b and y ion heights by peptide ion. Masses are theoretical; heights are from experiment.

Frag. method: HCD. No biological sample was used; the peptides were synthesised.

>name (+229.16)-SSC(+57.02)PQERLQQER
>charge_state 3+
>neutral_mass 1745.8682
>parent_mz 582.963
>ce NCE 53
#M/Z, INTENSITY, Annotation
175.119, 999, y1
304.162, 110, y2
317.202, 440, b1
404.234, 649, b2
432.220, 130, y3
537.764, 90, b7 2+
543.786, 10, y8 2+
560.279, 160, y4
564.265, 689, b3
592.313, 40, y9 2+
594.306, 20, b8 2+
658.335, 20, b9 2+
673.363, 200, y5
789.376, 50, b5
918.419, 40, b6

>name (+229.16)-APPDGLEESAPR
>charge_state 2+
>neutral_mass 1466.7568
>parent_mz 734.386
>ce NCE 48
#M/Z, INTENSITY, Annotation
175.119, 999, y1
272.172, 632, y2
301.207, 958, b1
343.209, 184, y3
398.260, 184, b2
430.241, 510, y4
559.283, 224, y5
610.340, 245, b4
667.361, 469, b5
688.326, 82, y6
780.445, 61, b6
801.410, 20, y7
858.432, 367, y8
973.458, 82, y9
1070.511, 61, y10
1167.564, 20, y11

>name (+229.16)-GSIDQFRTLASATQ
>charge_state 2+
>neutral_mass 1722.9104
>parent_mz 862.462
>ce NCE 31
#M/Z, INTENSITY, Annotation
147.076, 260, y1
248.124, 350, y2
287.192, 120, b1
319.161, 30, y3
374.224, 150, b2
406.193, 40, y4
477.230, 40, y5
487.308, 130, b3
517.285, 170, b7 2+
567.809, 70, b8 2+
602.335, 999, b4
624.351, 100, b9 2+
659.869, 200, b10 2+
703.385, 240, b11 2+
730.393, 150, b5
738.904, 380, b12 2+
789.428, 649, b13 2+
847.463, 150, y8
877.462, 80, b6
994.532, 60, y9
1033.563, 10, b7
1122.590, 440, y10
1237.617, 80, y11
1247.695, 20, b9
1318.732, 40, b10
1350.701, 40, y12
1405.764, 20, b11
1437.733, 40, y13
1476.801, 50, b12
1577.849, 20, b13

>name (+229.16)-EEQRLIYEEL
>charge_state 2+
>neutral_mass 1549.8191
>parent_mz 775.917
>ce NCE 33
#M/Z, INTENSITY, Annotation
132.102, 70, y1
261.145, 60, y2
359.213, 190, b1
390.187, 30, y3
443.253, 110, b5 2+
488.255, 330, b2
499.795, 240, b6 2+
553.250, 50, y4
581.327, 220, b7 2+
616.314, 50, b3
645.848, 779, b8 2+
710.370, 999, b9 2+
772.415, 50, b4
885.499, 20, b5
935.520, 30, y7
998.583, 70, b6
1063.578, 160, y8
1161.646, 40, b7
1192.621, 100, y9
1290.689, 40, b8

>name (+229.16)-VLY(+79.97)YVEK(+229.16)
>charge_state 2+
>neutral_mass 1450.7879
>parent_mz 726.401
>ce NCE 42
#M/Z, INTENSITY, Annotation
329.239, 999, b1
376.276, 609, y1
442.323, 529, b2
505.318, 360, y2
604.387, 210, y3
685.352, 350, b3
767.450, 170, y4
848.416, 170, b4
947.484, 80, b5
1010.480, 60, y5
1076.527, 50, b6
1123.564, 70, y6

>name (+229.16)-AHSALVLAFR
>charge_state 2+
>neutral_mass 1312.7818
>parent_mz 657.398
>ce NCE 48
#M/Z, INTENSITY, Annotation
175.119, 999, y1
301.207, 639, b1
322.187, 140, y2
355.213, 360, b5 2+
393.224, 150, y3
438.266, 330, b2
506.309, 70, y4
507.298, 120, y9 2+
525.298, 380, b3
596.335, 669, b4
605.377, 100, y5
709.419, 460, b5
789.498, 110, y7
808.488, 150, b6
876.530, 80, y8